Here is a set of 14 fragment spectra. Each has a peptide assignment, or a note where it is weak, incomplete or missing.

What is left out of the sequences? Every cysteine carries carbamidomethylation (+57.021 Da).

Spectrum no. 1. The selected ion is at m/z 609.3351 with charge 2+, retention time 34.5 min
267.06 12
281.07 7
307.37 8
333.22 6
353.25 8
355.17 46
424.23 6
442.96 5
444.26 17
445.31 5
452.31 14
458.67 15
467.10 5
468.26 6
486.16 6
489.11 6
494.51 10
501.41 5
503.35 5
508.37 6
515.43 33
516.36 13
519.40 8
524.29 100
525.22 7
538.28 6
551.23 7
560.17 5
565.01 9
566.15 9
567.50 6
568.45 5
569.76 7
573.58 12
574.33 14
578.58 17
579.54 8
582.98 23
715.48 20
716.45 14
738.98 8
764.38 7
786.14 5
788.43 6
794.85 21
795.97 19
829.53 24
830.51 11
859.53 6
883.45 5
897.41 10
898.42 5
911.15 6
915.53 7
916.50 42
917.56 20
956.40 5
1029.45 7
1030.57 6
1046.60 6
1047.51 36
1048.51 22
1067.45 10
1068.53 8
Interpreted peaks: 307.37 [y3], 444.26 [y4], 515.43 [y5], 715.48 [y7], 829.53 [y8], 916.50 [y9], 458.67 [y9 2+], 1047.51 [y10], 524.29 [y10 2+], 503.35 [b5], 1067.45 [b11], 1029.45 [y10-H2O], 565.01 [y11-H2O 2+], 486.16 [b5-NH3], 883.45 [a9], 445.31 [y4 isotope], 516.36 [y5 isotope], 830.51 [y8 isotope], 917.56 [y9 isotope], 1048.51 [y10 isotope], 1068.53 [b11 isotope]
Assignment: AVMSNLSAHGVK(+4.03)
P(correct): 99%

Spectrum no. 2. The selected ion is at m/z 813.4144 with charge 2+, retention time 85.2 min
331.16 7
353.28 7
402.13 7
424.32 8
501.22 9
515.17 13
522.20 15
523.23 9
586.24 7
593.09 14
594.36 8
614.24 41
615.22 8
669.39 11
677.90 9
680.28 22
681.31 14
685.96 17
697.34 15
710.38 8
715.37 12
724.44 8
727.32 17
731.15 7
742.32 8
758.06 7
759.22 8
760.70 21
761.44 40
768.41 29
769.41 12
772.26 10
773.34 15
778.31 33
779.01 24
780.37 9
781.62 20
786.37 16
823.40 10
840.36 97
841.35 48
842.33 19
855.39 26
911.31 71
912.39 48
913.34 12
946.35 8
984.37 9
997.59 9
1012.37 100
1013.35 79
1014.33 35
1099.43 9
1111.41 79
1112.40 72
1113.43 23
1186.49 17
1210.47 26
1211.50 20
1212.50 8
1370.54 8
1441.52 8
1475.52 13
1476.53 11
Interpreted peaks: 522.20 [y4], 593.09 [y5], 680.28 [y6], 840.36 [y7], 911.31 [y8], 1012.37 [y9], 1111.41 [y10], 1210.47 [y11], 1370.54 [y12], 685.96 [y12 2+], 1441.52 [y13], 778.31 [y14 2+], 515.17 [b5], 614.24 [b6], 715.37 [b7], 786.37 [b8], 946.35 [b9], 1475.52 [b14], 697.34 [b7-H2O], 586.24 [a6], 615.22 [b6 isotope], 841.35 [y7 isotope], 912.39 [y8 isotope], 1013.35 [y9 isotope], 1211.50 [y11 isotope], 1476.53 [b14 isotope]
Assignment: AIACVVTACSAELEK(+4.03)
P(correct): 99%

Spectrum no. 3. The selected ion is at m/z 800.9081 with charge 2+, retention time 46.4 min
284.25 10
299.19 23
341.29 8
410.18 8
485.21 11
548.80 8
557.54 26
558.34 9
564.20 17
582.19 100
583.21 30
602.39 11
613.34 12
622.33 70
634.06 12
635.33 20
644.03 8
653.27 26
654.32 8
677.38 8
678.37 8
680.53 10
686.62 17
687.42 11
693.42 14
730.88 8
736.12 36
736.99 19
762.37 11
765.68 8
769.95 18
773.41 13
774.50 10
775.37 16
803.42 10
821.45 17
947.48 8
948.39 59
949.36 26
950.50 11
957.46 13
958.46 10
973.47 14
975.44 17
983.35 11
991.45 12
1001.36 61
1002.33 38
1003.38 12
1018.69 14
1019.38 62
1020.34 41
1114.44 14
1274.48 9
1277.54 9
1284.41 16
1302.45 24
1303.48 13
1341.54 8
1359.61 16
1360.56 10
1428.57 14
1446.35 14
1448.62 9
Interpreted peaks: 299.19 [y3], 485.21 [y4], 582.19 [y5], 948.39 [y9], 1114.44 [y10], 622.33 [y11 2+], 736.12 [y13 2+], 653.27 [b5], 821.45 [b7], 1019.38 [b9], 1302.45 [b11], 1359.61 [b12], 564.20 [y5-H2O], 762.37 [y7-H2O], 548.80 [y10-H2O 2+], 635.33 [b5-H2O], 803.42 [b7-H2O], 1001.36 [b9-H2O], 1284.41 [b11-H2O], 1341.54 [b12-H2O], 1428.57 [b13-H2O], 583.21 [y5 isotope], 654.32 [b5 isotope], 949.36 [y9 isotope], 1002.33 [b9-H2O isotope], 1020.34 [b9 isotope], 1303.48 [b11 isotope], 1360.56 [b12 isotope]
Assignment: EVEER(+10.01)PAPTPWGSK(+8.01)
P(correct): 99%

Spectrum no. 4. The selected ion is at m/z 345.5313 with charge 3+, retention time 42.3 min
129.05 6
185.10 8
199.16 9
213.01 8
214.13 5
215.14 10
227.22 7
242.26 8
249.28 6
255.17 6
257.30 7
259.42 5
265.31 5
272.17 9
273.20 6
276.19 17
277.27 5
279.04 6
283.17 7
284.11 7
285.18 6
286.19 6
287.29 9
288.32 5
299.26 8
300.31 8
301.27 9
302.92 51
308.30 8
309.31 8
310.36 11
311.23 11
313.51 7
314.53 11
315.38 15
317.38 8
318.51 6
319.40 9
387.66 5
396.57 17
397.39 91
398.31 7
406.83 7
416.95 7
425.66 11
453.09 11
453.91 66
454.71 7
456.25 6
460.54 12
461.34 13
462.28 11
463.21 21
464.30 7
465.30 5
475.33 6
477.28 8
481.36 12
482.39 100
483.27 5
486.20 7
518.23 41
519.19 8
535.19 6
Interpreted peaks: 185.10 [y1], 284.11 [y2], 518.23 [y4], 397.39 [y6 2+], 453.91 [y7 2+], 302.92 [y7 3+], 482.39 [y8 2+], 129.05 [b2], 242.26 [b3], 425.66 [b8 2+], 519.19 [y4 isotope]
Assignment: AGIFQPHVR(+10.01)
P(correct): 98%

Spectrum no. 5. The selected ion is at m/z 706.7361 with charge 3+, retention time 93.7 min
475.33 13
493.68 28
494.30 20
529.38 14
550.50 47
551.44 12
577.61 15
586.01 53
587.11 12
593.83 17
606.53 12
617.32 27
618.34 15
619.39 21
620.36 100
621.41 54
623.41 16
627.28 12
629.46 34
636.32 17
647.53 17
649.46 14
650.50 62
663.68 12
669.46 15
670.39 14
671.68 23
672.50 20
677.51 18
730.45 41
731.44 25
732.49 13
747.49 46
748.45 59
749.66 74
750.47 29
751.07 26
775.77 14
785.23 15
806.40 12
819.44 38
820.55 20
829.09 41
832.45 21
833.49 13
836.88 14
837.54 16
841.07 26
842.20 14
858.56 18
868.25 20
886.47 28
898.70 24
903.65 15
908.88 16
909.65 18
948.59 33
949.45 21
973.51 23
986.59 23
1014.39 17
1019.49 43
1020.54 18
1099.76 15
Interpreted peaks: 620.36 [y6], 748.45 [y7], 819.44 [y8], 948.59 [y9], 1019.49 [y10], 886.47 [y17 2+], 475.33 [b4], 617.32 [b6], 730.45 [b7], 858.56 [b8], 986.59 [b9], 1099.76 [b10], 550.50 [b10 2+], 586.01 [b11 2+], 650.50 [b12 2+], 898.70 [b17 2+], 621.41 [y6 isotope], 731.44 [b7 isotope], 820.55 [y8 isotope], 949.45 [y9 isotope], 1020.54 [y10 isotope]
Assignment: R(+6.02)ALQAAIQQLAEAQPEATAK(+4.03)
P(correct): 99%

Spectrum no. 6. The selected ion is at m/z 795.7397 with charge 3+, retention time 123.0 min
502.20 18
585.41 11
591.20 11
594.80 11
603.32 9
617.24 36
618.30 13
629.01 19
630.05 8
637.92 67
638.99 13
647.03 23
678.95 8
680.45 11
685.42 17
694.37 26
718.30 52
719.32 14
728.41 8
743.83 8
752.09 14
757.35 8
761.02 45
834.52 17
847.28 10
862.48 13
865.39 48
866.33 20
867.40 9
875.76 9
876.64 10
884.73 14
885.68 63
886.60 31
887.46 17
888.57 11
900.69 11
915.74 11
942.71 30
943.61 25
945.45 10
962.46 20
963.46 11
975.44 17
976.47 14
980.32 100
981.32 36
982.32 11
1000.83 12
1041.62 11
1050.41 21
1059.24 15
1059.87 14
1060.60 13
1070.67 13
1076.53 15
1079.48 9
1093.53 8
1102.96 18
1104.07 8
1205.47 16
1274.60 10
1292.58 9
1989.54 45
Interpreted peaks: 502.20 [y4], 617.24 [y5], 718.30 [y6], 865.39 [y7], 980.32 [y8], 1093.53 [y9], 591.20 [y10 2+], 1000.83 [y17 2+], 585.41 [b6], 862.48 [b8], 975.44 [b9], 1076.53 [b10], 1205.47 [b11], 603.32 [b11 2+], 1292.58 [b12], 647.03 [b12 2+], 761.02 [b14 2+], 942.71 [b17 2+], 1059.87 [b19 2+], 1102.96 [b20 2+], 847.28 [y7-H2O], 962.46 [y8-H2O], 1274.60 [b12-H2O], 637.92 [b12-H2O 2+], 694.37 [b13-H2O 2+], 1050.41 [b19-H2O 2+], 834.52 [b15 2+ or y14-H2O 2+], 618.30 [y5 isotope], 719.32 [y6 isotope], 866.33 [y7 isotope], 963.46 [y8-H2O isotope], 976.47 [b9 isotope], 981.32 [y8 isotope]
Assignment: AALETVDR(+6.02)LTESLDFTDYASR(+6.02)
P(correct): 99%

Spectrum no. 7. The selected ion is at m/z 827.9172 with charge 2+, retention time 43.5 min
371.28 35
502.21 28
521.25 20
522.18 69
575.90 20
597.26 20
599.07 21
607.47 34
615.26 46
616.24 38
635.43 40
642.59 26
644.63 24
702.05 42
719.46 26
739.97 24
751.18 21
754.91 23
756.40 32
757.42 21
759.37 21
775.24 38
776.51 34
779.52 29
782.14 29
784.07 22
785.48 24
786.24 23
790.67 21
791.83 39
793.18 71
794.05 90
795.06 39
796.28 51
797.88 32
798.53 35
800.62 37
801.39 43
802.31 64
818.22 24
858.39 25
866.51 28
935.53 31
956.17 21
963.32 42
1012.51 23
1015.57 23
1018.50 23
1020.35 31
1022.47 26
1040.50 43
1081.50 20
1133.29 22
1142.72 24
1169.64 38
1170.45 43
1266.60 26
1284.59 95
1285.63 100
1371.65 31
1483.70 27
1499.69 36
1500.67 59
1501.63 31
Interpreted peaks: 371.28 [y3], 615.26 [y5], 702.05 [y6], 1020.35 [y10], 1133.29 [y11], 522.18 [b4], 635.43 [b5], 779.52 [b7], 866.51 [b8], 1040.50 [b10], 1169.64 [b11], 1284.59 [b12], 1371.65 [b13], 1500.67 [b14], 597.26 [y5-H2O], 858.39 [y8-H2O], 935.53 [b9-H2O], 1022.47 [b10-H2O], 1266.60 [b12-H2O], 1483.70 [b14-NH3], 1012.51 [a10], 1501.63 [b14 isotope]
Assignment: R(+10.01)ILELSGSSSEDSEK(+8.01)
P(correct): 99%

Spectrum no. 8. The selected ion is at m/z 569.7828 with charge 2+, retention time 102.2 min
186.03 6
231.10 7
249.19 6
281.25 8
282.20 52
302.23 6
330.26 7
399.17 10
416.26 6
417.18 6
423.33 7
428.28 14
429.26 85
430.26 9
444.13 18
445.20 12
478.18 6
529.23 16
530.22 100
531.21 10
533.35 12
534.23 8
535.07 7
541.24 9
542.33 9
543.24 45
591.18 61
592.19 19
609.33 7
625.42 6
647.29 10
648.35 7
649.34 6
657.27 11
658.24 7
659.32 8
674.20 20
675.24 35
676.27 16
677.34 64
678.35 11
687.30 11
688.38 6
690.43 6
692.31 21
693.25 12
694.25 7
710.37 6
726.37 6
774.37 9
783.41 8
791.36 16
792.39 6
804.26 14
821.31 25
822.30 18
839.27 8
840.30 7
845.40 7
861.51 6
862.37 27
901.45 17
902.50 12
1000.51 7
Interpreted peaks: 282.20 [y2], 429.26 [y3], 530.22 [y4], 677.34 [y5], 791.36 [y6], 862.37 [y7], 609.33 [b5], 710.37 [b6], 659.32 [y5-H2O], 774.37 [y6-NH3], 845.40 [y7-NH3], 444.13 [b4-H2O], 591.18 [b5-H2O], 692.31 [b6-H2O], 839.27 [b7-H2O], 249.19 [a2], 430.26 [y3 isotope], 531.21 [y4 isotope], 678.35 [y5 isotope], 792.39 [y6 isotope]
Assignment: EFANFTFPR(+10.01)
P(correct): 99%

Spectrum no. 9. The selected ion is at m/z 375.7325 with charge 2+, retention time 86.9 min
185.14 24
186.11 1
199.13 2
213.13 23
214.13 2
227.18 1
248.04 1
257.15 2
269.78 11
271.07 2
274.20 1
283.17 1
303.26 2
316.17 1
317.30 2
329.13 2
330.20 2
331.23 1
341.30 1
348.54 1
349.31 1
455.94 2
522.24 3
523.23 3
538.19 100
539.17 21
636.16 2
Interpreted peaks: nothing assigned
Assignment: no confident match

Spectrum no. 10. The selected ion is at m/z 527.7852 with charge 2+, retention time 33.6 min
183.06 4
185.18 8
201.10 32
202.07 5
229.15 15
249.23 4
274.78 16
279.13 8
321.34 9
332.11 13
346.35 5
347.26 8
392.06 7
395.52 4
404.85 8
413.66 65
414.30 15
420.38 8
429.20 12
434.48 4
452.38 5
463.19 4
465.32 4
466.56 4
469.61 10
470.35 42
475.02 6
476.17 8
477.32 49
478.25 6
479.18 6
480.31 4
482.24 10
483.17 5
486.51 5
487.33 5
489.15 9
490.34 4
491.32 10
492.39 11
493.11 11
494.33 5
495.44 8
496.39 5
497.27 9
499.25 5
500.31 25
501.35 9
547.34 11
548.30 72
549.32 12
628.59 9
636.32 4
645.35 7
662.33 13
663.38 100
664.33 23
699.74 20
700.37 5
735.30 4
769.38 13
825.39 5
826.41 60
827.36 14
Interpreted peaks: 185.18 [y1], 321.34 [y2], 420.38 [y3], 477.32 [y4], 548.30 [y5], 274.78 [y5 2+], 663.38 [y6], 332.11 [y6 2+], 826.41 [y7], 413.66 [y7 2+], 470.35 [y8 2+], 229.15 [b2], 392.06 [b3], 645.35 [y6-H2O], 489.15 [b4-H2O], 201.10 [a2], 479.18 [a4], 478.25 [y4 isotope], 549.32 [y5 isotope], 664.33 [y6 isotope], 827.36 [y7 isotope]
Assignment: DLYDAGVK(+8.01)R(+10.01)
P(correct): 99%

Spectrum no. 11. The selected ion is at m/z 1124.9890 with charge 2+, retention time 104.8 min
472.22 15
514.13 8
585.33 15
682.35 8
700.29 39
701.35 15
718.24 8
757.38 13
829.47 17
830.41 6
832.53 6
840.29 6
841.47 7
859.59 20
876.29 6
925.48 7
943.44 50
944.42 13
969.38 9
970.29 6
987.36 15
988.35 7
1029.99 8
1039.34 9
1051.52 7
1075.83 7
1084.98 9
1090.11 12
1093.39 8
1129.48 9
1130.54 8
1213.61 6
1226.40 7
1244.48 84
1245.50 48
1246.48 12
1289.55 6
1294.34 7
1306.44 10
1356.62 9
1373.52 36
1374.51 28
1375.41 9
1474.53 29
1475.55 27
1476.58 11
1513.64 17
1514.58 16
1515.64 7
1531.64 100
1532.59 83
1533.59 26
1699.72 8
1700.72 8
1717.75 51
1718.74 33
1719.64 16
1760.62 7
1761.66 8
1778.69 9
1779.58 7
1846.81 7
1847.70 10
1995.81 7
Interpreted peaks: 472.22 [y4], 585.33 [y5], 700.29 [y6], 829.47 [y7], 943.44 [y8], 1129.48 [y9], 1244.48 [y10], 1373.52 [y11], 1474.53 [y12], 1531.64 [y13], 1717.75 [y14], 859.59 [y14 2+], 718.24 [b6], 876.29 [b8], 1306.44 [b11], 682.35 [y6-H2O], 925.48 [y8-H2O], 1226.40 [y10-H2O], 1356.62 [y11-NH3], 1513.64 [y13-H2O], 1699.72 [y14-H2O], 1029.99 [y17-H2O 2+], 514.13 [b5-H2O], 987.36 [b9-H2O], 1289.55 [b11-NH3], 1760.62 [b15-NH3], 1847.70 [b16-NH3], 757.38 [b7-H2O or y13-H2O 2+], 701.35 [y6 isotope], 830.41 [y7 isotope], 944.42 [y8 isotope], 1245.50 [y10 isotope], 1374.51 [y11 isotope], 1475.55 [y12 isotope], 1532.59 [y13 isotope], 1718.74 [y14 isotope], 1761.66 [b15-NH3 isotope]
Assignment: TATEEWGTEDWNEDLSETK(+8.01)
P(correct): 99%

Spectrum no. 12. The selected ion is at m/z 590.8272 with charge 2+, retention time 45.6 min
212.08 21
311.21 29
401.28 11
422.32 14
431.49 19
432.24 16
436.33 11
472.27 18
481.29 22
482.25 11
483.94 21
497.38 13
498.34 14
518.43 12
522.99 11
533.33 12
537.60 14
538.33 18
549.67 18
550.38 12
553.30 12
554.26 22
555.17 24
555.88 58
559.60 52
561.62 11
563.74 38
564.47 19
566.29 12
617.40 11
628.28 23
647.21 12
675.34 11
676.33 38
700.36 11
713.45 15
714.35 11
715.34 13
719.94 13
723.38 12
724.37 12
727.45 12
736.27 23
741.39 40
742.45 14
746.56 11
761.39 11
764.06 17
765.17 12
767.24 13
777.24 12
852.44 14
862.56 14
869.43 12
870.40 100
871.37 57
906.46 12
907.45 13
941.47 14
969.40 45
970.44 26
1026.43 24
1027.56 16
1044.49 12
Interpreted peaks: 212.08 [y2], 311.21 [y3], 553.30 [y5], 700.36 [y6], 472.27 [y8 2+], 481.29 [b4], 628.28 [b5], 741.39 [b6], 870.40 [b7], 969.40 [b8], 1026.43 [b9], 723.38 [b6-H2O], 724.37 [b6-NH3], 852.44 [b7-H2O], 742.45 [b6 isotope], 871.37 [b7 isotope], 970.44 [b8 isotope], 1027.56 [b9 isotope]
Assignment: R(+10.01)ANEFLEVGK(+8.01)
P(correct): 99%

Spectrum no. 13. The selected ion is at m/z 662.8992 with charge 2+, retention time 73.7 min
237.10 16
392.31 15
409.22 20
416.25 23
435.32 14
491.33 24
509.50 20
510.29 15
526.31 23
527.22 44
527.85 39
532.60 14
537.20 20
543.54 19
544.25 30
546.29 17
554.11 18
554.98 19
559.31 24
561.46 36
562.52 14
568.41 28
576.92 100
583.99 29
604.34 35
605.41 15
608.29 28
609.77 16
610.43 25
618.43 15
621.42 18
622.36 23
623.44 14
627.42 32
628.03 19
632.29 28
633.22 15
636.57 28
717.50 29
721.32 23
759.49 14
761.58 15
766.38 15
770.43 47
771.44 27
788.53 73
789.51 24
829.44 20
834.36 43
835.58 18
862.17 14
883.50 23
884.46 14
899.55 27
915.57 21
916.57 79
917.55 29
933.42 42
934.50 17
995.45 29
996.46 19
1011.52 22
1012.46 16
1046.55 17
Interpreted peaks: 392.31 [y3], 491.33 [y4], 604.34 [y5], 717.50 [y6], 788.53 [y7], 916.57 [y8], 527.22 [y9 2+], 576.92 [y10 2+], 409.22 [b4], 537.20 [b5], 608.29 [b6], 721.32 [b7], 834.36 [b8], 933.42 [b9], 1046.55 [b10], 899.55 [y8-NH3], 915.57 [b9-H2O], 605.41 [y5 isotope], 789.51 [y7 isotope], 917.55 [y8 isotope], 934.50 [b9 isotope]
Assignment: GDVHQALIVLQK(+4.03)
P(correct): 99%

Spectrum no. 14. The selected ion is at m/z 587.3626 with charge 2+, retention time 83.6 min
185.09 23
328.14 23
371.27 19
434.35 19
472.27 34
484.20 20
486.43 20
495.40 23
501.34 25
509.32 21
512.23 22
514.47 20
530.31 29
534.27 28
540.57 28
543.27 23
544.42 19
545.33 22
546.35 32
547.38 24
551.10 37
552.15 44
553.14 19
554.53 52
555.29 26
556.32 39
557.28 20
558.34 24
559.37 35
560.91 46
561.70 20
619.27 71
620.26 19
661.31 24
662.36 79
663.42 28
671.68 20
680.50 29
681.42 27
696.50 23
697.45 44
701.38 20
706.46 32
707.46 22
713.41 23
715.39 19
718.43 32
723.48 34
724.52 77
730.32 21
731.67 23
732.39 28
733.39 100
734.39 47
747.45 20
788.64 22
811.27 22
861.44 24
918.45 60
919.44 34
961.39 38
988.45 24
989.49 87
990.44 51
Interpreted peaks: 434.35 [y4], 662.36 [y6], 733.39 [y7], 861.44 [y8], 918.45 [y9], 989.49 [y10], 495.40 [y10 2+], 185.09 [b2], 512.23 [b6], 811.27 [b9], 545.33 [y5-H2O], 715.39 [y7-H2O], 663.42 [y6 isotope], 734.39 [y7 isotope], 919.44 [y9 isotope], 990.44 [y10 isotope]
Assignment: IAAGQAVEAIVK(+4.03)
P(correct): 99%

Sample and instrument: Sample organism: Homo sapiens. The sample: strain: RPE-1; material: cell lysate; extract: GFP nanotrap immunoprecipitation; silac channels: GFP (light), GFP-SNX3 (medium), GFP-SNX12 (heavy). Digestion enzyme: trypsin. The peptide ions were fragmented by CID; the mass spectrometer was LTQ Orbitrap Velos. Fragment tolerance: 0.5 m/z.